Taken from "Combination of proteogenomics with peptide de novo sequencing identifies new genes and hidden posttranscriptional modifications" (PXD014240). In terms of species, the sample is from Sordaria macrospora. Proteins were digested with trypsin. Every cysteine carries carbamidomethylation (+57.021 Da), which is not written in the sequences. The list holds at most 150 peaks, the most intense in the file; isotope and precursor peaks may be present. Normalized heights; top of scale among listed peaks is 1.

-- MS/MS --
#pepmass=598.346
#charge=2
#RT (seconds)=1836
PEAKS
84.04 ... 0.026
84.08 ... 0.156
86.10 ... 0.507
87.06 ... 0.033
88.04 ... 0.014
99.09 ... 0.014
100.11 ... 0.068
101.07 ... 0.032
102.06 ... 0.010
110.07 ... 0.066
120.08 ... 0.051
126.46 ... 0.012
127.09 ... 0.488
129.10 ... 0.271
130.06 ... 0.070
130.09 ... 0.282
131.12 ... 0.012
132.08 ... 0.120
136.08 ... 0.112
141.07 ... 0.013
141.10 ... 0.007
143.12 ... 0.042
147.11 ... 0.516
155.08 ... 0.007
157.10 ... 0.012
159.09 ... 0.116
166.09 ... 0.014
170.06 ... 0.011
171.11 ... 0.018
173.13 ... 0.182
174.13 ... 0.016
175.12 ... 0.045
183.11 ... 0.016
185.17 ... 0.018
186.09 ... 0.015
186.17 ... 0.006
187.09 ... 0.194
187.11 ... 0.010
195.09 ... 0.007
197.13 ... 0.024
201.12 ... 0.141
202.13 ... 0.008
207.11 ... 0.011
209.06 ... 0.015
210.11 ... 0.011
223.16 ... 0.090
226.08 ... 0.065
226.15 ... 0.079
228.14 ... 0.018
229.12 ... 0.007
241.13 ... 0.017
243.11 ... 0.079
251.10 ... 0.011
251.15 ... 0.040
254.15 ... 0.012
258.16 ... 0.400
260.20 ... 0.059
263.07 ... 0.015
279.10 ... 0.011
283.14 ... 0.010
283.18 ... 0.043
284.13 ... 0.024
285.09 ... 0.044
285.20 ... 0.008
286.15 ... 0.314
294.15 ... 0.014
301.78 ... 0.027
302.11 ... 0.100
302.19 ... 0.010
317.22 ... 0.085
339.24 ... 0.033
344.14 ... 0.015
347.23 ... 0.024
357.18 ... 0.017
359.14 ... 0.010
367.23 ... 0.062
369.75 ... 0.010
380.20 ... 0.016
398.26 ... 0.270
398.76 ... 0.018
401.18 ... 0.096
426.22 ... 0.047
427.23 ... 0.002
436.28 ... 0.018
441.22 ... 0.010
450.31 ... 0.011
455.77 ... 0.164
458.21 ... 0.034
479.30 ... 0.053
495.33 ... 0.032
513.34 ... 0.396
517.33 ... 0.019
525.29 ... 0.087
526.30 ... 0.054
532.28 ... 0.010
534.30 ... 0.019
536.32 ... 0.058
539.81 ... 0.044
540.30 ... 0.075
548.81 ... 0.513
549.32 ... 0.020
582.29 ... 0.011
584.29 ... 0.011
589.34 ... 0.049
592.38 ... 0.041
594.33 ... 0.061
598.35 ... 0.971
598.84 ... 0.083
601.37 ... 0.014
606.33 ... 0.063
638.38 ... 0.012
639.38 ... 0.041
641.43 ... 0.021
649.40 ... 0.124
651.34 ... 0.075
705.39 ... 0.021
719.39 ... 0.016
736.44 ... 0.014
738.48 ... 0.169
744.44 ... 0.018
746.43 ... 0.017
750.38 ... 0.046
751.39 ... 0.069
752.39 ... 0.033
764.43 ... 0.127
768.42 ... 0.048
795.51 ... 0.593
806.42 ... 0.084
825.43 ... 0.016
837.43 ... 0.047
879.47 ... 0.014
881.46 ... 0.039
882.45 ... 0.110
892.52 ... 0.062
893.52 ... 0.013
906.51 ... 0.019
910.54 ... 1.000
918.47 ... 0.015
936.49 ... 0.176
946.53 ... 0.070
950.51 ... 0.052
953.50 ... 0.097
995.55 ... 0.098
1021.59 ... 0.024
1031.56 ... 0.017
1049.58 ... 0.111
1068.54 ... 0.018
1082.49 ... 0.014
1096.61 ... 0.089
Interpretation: VWDGPKPVGIK, 99%
PTMs: none | Chemical formula: C57H90N14O14 | Share of listed intensity explained: 70% | Species: Sordaria macrospora | Observed mass: 1194.677 Da
Fragment assignments: 84.08 is immonium K-NH3, 86.10 is immonium L/I, 88.04 is immonium D, 127.09 is internal GP-CO, 129.10 is y1-H2O, 130.09 is y1-NH3, 143.12 is internal GI-CO, 147.11 is y1, 155.08 is internal GP, 157.10 is internal VG, 159.09 is immonium W, 171.11 is internal GI, 197.13 is internal PV, 226.15 is internal PK, 254.15 is internal PVG, 258.16 is a2, 260.20 is y2, 283.18 is internal GPK, 286.15 is b2, 302.11 is internal WD, 317.22 is y3, 359.14 is internal WDG, 367.23 is internal PVGI, 369.75 is y7²⁺, 398.26 is y8²⁺, 398.76 is y8²⁺+i, 401.18 is b3, 455.77 is y9²⁺, 458.21 is b4, 479.30 is internal PKPVG, 513.34 is y5, 525.29 is b10²⁺, 539.81 is y10-H2O²⁺, 540.30 is y10-NH3²⁺, 548.81 is y10²⁺, 549.32 is y10²⁺+i, 589.34 is p-H2O²⁺, 592.38 is internal PKPVGI, 598.35 is p²⁺, 598.84 is p²⁺+i, 641.43 is y6, 738.48 is y7, 795.51 is y8, 879.47 is b8, 892.52 is y9-H2O, 893.52 is y9-NH3, 910.54 is y9, 918.47 is b9-H2O, 936.49 is b9, 1031.56 is b10-H2O, 1049.58 is b10, 1096.61 is y10
Likely interfering peptide: NQFSSDGLTVK/2 at m/z 598.30, with 243.11 is b2, 347.23 is y3, 517.33 is y5, 719.39 is y7, 806.42 is y8, 953.50 is y9